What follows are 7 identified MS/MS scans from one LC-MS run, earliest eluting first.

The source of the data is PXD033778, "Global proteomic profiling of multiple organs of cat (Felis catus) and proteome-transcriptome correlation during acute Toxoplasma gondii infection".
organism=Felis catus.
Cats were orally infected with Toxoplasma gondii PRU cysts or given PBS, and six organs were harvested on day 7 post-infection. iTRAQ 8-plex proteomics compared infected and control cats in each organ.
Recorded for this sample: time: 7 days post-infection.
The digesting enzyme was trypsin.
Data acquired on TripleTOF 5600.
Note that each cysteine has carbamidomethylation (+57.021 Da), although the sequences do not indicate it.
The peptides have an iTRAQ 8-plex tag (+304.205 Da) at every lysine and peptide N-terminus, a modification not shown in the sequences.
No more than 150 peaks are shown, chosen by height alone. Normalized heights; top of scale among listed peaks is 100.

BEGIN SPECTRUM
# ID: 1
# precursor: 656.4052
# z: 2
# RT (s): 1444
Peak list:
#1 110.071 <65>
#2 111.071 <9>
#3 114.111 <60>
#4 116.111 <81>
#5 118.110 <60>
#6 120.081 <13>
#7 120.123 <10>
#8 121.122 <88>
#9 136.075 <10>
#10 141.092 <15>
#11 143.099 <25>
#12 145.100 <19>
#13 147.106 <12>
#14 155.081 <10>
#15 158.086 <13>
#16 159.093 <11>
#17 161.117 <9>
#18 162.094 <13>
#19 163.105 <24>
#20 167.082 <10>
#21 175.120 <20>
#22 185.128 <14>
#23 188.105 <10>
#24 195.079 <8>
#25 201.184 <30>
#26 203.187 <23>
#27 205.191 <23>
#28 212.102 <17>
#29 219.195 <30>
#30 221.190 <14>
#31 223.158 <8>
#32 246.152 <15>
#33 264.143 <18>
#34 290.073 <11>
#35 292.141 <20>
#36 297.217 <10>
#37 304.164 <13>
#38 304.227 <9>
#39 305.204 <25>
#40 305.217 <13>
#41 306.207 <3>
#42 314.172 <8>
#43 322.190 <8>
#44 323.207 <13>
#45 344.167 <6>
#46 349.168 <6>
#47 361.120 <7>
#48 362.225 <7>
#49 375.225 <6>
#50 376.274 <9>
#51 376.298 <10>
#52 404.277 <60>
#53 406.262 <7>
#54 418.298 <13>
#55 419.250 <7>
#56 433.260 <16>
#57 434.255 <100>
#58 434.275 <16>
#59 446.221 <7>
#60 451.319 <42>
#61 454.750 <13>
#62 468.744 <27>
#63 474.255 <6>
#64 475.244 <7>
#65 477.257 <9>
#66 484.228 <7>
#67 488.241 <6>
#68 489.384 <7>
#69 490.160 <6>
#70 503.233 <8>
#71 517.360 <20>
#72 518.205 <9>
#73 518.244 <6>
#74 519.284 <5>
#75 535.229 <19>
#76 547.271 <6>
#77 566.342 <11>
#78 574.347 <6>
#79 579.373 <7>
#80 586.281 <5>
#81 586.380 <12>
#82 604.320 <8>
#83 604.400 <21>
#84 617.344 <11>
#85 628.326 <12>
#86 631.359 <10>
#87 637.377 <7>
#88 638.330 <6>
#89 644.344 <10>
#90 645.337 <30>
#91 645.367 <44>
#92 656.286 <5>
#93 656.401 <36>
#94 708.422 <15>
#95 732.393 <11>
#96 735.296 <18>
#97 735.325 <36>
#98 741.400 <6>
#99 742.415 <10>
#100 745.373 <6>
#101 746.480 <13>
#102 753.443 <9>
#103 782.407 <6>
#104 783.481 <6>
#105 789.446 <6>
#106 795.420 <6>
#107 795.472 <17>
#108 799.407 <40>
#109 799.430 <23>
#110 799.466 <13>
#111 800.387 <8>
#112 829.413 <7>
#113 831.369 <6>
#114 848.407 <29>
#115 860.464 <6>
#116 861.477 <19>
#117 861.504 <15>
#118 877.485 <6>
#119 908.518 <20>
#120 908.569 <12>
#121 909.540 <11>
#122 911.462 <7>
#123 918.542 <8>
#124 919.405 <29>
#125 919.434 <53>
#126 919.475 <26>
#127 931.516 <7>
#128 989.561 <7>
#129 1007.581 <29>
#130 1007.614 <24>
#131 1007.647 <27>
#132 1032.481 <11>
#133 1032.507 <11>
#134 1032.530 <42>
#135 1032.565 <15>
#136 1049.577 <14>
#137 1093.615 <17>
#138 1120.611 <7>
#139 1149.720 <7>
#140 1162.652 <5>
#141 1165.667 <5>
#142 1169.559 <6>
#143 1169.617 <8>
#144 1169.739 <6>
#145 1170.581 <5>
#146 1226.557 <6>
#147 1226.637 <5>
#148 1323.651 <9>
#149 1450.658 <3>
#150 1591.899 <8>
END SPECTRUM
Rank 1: VLSAADK, 90%
Modified residues: only the fixed ones | Monoisotopic mass: 1310.8019 Da | Explained intensity: 22% | Bonds covered: 6 of 6
Peak assignments:
ion	m/z
reporter ion	121.122
reporter ion	116.111
reporter ion	114.111
b1	404.277
reporter ion	118.110
y1	451.319
b3	604.400
y6	908.518
b2	517.360
b6	861.504
y4	708.422
b5	746.480
b3-18	586.380
y2	566.342
y3	637.377

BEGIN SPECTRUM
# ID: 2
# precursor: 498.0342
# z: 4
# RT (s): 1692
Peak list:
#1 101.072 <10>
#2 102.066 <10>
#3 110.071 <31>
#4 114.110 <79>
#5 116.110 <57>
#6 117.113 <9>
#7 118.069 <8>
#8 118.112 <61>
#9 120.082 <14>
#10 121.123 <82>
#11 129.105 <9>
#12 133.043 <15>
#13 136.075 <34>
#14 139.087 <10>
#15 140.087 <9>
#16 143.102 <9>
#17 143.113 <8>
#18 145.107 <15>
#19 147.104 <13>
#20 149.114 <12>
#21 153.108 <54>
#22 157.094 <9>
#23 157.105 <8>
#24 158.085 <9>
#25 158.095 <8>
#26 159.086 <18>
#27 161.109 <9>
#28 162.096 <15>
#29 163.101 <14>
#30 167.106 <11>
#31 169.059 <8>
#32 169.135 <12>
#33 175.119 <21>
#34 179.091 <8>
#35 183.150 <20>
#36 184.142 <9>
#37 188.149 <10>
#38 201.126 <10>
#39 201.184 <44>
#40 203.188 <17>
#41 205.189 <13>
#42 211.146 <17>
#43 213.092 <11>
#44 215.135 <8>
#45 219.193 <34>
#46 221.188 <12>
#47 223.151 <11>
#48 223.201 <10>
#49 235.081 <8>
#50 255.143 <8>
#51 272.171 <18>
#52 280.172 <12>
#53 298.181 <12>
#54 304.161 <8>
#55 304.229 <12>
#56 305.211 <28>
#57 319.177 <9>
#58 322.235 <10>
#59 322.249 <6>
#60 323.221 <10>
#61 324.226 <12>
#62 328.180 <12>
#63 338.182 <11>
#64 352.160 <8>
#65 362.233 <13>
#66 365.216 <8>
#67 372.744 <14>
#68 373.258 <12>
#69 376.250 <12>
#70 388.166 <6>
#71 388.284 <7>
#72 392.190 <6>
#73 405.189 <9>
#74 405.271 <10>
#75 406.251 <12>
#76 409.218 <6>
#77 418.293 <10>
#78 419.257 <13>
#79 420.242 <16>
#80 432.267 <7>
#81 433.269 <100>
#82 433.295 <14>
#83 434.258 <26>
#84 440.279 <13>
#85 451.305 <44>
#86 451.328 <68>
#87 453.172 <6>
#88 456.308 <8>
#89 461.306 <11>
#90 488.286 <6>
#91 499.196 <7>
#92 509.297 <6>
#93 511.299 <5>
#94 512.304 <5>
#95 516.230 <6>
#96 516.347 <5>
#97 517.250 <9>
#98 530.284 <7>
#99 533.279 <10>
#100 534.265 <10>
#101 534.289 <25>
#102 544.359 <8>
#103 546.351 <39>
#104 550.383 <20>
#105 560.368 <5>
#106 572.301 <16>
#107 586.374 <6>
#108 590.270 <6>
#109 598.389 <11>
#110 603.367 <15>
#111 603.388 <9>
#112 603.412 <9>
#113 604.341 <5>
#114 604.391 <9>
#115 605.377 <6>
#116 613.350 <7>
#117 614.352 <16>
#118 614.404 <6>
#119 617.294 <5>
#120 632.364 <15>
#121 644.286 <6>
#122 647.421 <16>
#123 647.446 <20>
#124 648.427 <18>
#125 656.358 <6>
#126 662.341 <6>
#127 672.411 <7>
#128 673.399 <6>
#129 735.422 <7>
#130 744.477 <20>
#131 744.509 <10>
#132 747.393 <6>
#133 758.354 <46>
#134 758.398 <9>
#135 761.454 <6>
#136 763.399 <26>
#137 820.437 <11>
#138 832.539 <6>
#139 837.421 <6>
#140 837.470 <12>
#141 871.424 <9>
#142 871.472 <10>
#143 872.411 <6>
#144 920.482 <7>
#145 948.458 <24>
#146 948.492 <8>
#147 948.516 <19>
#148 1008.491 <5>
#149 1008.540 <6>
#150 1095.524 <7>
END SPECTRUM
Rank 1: QLGCGQPLSPPVK, 90%
Modified residues: only the fixed ones | Monoisotopic mass: 1988.1338 Da | Explained intensity: 28% | Bonds covered: 9 of 12
Peak assignments:
ion	m/z
b1	433.269
reporter ion	121.123
reporter ion	114.110
reporter ion	118.112
reporter ion	116.110
b2	546.351
cleaved tag	305.211
b4	763.399
y2	550.383
y3	647.446
y4	744.477
imm(C(cam))	133.043
b3	603.367
y4^2+	372.744
y3^2+	324.226
b5	820.437
a1	405.271
reporter ion	117.113
b6	948.492
a6	920.482

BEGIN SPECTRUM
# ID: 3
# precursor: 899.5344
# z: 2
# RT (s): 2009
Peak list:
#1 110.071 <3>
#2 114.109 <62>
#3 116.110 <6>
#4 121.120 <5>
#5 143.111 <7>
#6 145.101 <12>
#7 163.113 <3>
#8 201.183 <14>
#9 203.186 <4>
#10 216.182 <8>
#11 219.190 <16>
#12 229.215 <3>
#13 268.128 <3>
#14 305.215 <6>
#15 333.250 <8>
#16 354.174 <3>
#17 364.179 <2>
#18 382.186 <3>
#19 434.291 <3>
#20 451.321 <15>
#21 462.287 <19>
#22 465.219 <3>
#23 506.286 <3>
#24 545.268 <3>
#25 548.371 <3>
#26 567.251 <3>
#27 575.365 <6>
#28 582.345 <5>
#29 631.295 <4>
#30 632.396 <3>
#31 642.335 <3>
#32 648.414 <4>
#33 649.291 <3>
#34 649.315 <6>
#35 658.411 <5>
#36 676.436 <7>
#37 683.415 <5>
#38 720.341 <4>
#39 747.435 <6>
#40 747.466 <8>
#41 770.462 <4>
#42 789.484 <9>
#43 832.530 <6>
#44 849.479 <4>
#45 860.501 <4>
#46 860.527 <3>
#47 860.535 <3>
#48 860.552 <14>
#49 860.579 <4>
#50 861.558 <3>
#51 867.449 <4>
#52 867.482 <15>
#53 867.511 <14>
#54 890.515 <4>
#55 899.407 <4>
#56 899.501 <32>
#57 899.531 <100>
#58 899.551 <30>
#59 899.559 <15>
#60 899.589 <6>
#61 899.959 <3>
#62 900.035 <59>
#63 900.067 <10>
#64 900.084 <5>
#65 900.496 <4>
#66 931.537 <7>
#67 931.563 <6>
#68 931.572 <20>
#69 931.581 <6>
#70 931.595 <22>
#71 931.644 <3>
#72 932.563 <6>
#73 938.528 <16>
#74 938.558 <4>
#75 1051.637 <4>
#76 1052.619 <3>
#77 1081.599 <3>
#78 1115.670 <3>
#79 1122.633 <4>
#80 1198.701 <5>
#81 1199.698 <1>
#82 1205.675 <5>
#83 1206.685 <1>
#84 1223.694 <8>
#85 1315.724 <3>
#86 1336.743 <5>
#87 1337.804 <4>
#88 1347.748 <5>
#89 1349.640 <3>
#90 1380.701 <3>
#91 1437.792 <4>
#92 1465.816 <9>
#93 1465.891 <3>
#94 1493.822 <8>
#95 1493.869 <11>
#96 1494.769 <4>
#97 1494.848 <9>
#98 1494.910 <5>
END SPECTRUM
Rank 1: EIVTLAPSTMK, 95%
Modified residues: only the fixed ones | Monoisotopic mass: 1797.0531 Da | Explained intensity: 33% | Bonds covered: 5 of 10
Peak assignments:
ion	m/z
prec^2+	899.531
reporter ion	114.109
y6	938.528
y5	867.482
y1	451.321
b4	747.466
reporter ion	116.110
b6	931.581
cleaved tag	305.215
reporter ion	121.120
y3	683.415
b10	1347.748
b9-18	1198.701
prec-18^2+	890.515
y7	1051.637
y5-18	849.479
b5	860.535
y1-17	434.291
b8	1115.670
b9-18 13C	1199.698

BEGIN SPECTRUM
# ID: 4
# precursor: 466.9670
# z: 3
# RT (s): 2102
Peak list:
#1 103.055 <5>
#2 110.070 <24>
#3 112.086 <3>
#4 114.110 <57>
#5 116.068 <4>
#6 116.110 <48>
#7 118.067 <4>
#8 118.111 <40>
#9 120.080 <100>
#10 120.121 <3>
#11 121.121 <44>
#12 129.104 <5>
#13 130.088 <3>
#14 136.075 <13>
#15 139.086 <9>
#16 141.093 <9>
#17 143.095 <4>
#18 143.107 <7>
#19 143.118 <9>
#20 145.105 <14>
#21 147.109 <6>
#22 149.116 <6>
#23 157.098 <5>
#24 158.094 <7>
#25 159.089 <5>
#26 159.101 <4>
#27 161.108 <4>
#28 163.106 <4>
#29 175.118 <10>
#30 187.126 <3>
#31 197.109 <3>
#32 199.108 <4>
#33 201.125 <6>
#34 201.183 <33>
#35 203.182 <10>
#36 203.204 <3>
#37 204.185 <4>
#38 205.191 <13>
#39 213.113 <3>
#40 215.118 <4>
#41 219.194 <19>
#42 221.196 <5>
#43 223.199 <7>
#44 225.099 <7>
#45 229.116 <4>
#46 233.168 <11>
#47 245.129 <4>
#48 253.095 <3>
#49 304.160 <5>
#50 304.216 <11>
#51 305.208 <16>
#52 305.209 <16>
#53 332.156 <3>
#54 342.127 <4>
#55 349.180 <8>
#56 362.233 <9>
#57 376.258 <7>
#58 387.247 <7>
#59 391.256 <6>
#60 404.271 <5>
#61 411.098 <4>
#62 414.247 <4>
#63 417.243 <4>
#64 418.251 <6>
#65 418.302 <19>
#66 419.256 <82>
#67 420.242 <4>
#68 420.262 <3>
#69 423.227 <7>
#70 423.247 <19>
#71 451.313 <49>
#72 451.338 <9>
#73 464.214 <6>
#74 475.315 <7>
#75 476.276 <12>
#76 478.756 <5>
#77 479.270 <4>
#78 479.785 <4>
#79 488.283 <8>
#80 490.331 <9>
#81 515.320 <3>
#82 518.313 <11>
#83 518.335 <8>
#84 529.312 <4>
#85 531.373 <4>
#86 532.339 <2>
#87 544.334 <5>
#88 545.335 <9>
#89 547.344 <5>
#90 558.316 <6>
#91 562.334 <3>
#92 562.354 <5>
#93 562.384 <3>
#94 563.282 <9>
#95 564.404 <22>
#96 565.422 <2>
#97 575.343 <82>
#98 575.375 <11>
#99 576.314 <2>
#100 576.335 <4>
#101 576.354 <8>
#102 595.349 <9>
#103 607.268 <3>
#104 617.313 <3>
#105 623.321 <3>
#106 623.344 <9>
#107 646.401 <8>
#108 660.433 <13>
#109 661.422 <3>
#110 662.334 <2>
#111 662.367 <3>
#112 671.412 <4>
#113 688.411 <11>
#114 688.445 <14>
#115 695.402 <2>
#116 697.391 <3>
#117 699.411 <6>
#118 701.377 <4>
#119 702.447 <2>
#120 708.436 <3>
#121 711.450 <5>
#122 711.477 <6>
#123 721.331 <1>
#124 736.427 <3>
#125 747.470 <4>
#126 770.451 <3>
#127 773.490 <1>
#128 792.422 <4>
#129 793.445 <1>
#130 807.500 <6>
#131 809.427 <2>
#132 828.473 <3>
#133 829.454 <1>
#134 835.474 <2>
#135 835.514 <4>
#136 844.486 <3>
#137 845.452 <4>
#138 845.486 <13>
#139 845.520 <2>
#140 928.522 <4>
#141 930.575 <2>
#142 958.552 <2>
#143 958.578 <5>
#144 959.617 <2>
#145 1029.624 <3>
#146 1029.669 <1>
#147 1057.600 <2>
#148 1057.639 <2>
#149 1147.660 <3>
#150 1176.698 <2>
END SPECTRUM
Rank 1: GNFLVLK, 90%
Modified residues: only the fixed ones | Monoisotopic mass: 1397.8856 Da | Explained intensity: 24% | Bonds covered: 6 of 6
Peak assignments:
ion	m/z
reporter ion	114.110
y1	451.313
reporter ion	116.110
reporter ion	121.121
reporter ion	118.111
y2	564.404
cleaved tag	305.209
b2	476.276
b3	623.344
b1	362.233
a3	595.349
reporter ion	120.121
a4	708.436
b4	736.427
b6-18	930.575

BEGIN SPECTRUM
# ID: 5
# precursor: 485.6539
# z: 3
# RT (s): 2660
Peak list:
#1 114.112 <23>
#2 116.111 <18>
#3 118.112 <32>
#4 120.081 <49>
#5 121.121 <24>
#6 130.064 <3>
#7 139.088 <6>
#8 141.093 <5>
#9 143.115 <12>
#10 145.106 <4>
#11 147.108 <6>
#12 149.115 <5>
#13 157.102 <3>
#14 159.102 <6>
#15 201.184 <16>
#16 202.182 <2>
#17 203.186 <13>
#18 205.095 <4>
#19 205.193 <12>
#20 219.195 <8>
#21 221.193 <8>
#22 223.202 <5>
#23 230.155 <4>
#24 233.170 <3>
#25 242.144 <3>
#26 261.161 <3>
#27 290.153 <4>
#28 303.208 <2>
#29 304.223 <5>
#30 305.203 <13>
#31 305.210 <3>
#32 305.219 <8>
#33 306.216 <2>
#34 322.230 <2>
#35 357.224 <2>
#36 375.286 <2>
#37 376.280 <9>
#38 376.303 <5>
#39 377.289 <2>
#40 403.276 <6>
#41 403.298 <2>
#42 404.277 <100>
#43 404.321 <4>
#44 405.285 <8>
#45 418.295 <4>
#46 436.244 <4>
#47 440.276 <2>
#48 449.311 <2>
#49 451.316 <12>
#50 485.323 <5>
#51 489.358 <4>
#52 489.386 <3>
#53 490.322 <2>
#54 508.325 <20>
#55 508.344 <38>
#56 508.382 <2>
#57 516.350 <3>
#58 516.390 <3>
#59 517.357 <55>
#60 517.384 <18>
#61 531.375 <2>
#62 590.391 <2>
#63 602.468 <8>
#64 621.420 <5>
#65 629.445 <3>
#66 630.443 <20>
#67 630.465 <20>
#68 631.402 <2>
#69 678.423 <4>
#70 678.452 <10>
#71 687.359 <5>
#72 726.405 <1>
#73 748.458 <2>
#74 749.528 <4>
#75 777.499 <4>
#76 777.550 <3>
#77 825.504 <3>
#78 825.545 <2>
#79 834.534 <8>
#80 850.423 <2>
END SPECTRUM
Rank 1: VILFGLGK, 99%
Modified residues: only the fixed ones | Monoisotopic mass: 1453.9482 Da | Explained intensity: 50% | Bonds covered: 7 of 7
Peak assignments:
ion	m/z
b1	404.277
b2	517.357
y2	508.344
reporter ion	118.112
reporter ion	121.121
reporter ion	114.112
b3	630.443
reporter ion	116.111
y1	451.316
y4	678.452
a1	376.280
b5	834.534
y3	621.420
b4	777.499
int FG	205.095
a2	489.358
cleaved tag	305.210
y5	825.504
y2-18	490.322

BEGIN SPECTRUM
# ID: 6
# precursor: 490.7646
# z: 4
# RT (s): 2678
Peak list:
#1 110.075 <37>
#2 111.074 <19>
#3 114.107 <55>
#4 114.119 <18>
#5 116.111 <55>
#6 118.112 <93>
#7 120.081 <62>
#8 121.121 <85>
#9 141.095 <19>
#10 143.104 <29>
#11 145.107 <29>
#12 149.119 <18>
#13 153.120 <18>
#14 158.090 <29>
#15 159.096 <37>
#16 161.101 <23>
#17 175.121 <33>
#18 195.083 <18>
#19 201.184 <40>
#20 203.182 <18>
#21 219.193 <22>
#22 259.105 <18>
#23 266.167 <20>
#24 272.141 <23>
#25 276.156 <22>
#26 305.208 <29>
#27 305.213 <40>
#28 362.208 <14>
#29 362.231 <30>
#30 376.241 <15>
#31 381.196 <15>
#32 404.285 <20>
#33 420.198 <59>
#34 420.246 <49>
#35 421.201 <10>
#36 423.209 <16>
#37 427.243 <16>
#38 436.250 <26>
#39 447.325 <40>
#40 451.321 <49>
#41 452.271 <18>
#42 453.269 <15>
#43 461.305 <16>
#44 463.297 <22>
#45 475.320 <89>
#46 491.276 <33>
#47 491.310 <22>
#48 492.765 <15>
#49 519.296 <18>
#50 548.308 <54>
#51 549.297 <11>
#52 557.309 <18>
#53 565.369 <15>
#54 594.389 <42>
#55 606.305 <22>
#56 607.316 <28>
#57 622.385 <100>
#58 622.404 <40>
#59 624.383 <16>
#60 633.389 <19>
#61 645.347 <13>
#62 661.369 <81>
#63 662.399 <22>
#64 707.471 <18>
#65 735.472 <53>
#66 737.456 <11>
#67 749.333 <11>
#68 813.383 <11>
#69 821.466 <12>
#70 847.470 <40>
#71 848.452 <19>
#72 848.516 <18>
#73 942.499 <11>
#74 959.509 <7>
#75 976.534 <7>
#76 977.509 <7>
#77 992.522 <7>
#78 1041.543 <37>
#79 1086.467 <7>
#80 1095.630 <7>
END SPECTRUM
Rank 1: DAGLWHGVLTSVMNR, 99%
Modified residues: only the fixed ones | Monoisotopic mass: 1959.0303 Da | Explained intensity: 36% | Bonds covered: 8 of 14
Peak assignments:
ion	m/z
reporter ion	118.112
reporter ion	121.121
y3	420.198
reporter ion	114.107
reporter ion	116.111
b3	548.308
b1	420.246
cleaved tag	305.213
b5	847.470
imm(H)	110.075
imm(W)	159.096
b7	1041.543
y1	175.121
y1-17	158.090
y2-17	272.141
y5	606.305
reporter ion	114.119
y10^2+	557.309
b6^2+	492.765
y3 13C	421.201
y9-17	959.509
y9	976.534

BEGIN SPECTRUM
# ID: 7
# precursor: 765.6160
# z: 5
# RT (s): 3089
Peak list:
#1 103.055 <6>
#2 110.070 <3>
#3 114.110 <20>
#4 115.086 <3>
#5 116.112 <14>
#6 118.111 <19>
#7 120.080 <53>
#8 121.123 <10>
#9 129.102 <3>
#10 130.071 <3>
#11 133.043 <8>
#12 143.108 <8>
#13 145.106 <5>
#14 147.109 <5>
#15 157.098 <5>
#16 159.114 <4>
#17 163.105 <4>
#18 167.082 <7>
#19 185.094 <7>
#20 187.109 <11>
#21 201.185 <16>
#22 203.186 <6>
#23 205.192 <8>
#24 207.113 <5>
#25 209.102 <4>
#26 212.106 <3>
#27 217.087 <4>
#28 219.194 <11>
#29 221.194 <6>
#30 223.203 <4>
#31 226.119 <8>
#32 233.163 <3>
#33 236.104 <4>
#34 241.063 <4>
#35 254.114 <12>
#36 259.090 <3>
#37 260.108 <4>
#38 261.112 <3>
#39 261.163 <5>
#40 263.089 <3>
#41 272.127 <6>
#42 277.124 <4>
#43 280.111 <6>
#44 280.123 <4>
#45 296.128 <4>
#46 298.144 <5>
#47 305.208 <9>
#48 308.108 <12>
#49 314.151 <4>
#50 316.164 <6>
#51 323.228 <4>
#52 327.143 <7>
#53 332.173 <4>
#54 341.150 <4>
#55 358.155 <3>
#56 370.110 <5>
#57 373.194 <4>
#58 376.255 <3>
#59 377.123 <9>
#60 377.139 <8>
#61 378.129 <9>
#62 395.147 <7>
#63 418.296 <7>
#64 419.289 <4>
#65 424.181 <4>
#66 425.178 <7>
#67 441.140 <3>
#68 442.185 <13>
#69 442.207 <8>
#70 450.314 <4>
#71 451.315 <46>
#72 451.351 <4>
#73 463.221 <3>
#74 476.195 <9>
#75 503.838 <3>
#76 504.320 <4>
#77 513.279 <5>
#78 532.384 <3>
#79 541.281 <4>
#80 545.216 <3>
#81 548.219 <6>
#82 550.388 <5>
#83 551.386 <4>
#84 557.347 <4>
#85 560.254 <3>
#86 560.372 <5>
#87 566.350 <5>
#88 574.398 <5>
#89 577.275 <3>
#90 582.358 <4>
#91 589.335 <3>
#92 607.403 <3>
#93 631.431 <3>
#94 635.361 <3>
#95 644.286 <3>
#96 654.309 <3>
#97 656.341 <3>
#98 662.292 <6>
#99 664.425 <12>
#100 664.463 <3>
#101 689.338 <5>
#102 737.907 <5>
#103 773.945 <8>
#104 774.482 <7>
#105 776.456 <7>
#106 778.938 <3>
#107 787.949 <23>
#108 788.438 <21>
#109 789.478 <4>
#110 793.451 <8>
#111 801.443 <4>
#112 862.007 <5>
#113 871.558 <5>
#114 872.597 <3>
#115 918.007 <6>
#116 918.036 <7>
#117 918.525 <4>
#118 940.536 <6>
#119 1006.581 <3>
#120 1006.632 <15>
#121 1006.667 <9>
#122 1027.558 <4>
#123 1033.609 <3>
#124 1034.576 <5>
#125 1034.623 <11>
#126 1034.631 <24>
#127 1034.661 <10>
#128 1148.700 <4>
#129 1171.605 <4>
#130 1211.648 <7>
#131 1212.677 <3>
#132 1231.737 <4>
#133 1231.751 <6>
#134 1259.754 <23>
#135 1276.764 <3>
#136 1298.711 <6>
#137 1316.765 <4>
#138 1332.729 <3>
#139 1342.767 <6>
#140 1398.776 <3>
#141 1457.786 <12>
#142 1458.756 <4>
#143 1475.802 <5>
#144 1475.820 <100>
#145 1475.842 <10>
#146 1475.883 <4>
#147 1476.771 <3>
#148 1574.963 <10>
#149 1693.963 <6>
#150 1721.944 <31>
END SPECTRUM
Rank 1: LRPLSYPQTDVFLVCFSVVSPSSFENVK, 99%
Modified residues: only the fixed ones | Monoisotopic mass: 3823.0480 Da | Explained intensity: 41% | Bonds covered: 17 of 27
Peak assignments:
ion	m/z
b10	1475.820
y1	451.315
b12	1721.944
b6	1034.631
b8	1259.754
b11^2+	787.949
reporter ion	114.110
reporter ion	118.111
a6	1006.632
reporter ion	116.112
int SPS-18	254.114
y3	664.425
b10-18	1457.786
reporter ion	121.123
imm(C(cam))	133.043
b13^2+	918.036
b1	418.296
y8	1211.648
y4-17	776.456
int SPS	272.127
y9	1298.711
b9-18	1342.767
y5	940.536
a8	1231.751
a12	1693.963
b2	574.398
b5	871.558
b7^2+	566.350
y2	550.388
b7-18^2+	557.347
y6	1027.558
int TDVF	463.221
b11-18^2+	778.938